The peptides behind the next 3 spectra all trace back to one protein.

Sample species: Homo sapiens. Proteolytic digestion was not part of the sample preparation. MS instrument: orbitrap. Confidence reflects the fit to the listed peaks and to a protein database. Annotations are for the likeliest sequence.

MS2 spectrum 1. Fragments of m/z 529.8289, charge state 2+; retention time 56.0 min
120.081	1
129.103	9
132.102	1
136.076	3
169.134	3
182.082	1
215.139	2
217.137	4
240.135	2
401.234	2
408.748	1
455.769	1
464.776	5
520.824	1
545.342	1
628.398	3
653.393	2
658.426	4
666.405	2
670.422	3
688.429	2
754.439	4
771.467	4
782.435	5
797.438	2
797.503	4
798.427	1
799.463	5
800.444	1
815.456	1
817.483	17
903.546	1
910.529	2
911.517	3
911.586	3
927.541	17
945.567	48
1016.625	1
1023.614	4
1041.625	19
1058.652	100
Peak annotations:
y1: 132.102
a2: 217.137
b3: 401.234
b7-NH3++: 455.769
y7-NH3++: 464.776
parent-H2O++: 520.824
y4: 545.342
b5-NH3: 653.393
y5: 658.426
b5: 670.422
a6: 771.467
b6-NH3: 782.435
y6-NH3: 797.503
b6: 799.463
b7-NH3: 910.529
y7: 945.567
parent: 1058.652
Likeliest peptide: IMRLREKL
Conf.: firm, 99%

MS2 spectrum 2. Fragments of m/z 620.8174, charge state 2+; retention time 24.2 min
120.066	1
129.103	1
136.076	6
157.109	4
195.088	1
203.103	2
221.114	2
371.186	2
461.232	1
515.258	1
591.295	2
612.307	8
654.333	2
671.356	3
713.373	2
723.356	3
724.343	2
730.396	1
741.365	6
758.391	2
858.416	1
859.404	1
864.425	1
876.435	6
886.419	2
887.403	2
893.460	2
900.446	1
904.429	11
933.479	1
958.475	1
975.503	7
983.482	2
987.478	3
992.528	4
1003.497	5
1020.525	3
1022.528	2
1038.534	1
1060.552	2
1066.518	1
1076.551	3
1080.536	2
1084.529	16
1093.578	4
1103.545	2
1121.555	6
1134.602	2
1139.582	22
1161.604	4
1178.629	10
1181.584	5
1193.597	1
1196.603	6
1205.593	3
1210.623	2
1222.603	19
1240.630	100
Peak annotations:
y1: 120.066
imm. Y: 136.076
y2-H2O: 203.103
y2: 221.114
b7-NH3++: 371.186
b8++: 461.232
b5: 515.258
parent-NH3++: 612.307
b6-NH3: 654.333
b6: 671.356
a7: 730.396
b7-NH3: 741.365
b7: 758.391
y8: 900.446
b8-NH3: 904.429
y9: 987.478
a9: 992.528
b9-NH3: 1003.497
b9: 1020.525
y10-H2O: 1066.518
y10: 1084.529
parent: 1240.630
Likeliest peptide: RPSSSRSYVTT
Conf.: firm, 99%

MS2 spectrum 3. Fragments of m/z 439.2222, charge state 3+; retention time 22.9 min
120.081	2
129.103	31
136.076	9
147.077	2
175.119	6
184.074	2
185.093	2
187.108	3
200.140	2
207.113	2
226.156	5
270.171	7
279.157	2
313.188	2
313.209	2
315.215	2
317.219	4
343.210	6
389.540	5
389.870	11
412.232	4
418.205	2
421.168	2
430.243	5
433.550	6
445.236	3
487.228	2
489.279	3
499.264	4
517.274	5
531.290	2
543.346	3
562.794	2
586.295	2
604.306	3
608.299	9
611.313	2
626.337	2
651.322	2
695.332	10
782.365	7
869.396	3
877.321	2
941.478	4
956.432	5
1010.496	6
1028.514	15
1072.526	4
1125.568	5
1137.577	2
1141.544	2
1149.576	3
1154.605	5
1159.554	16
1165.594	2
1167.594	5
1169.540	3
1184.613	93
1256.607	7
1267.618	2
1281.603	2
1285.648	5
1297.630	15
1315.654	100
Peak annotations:
imm. Y: 136.076
b4-NH3++: 207.113
a3: 315.215
b3: 343.210
b4-H2O: 412.232
b4: 430.243
parent-NH3+++: 433.550
y3-NH3: 445.236
y8++: 487.228
a5: 489.279
b5-H2O: 499.264
b5: 517.274
b6-H2O: 586.295
b6: 604.306
y4-NH3: 608.299
y5-NH3: 695.332
y6-NH3: 782.365
y7-NH3: 869.396
y8-NH3: 956.432
b9: 1010.496
y9: 1072.526
y10-H2O: 1141.544
b10-NH3: 1149.576
y10: 1159.554
parent: 1315.654
Likeliest peptide: RSVSSSSYRRM
Conf.: firm, 99%

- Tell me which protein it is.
  Vimentin (VIM, P08670).

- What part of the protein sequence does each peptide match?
  RSVSSSSYRRM (4-14), RPSSSRSYVTT (23-33), IMRLREKL (182-189).

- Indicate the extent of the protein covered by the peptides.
  Covered: 30 of 466 residues = 6%.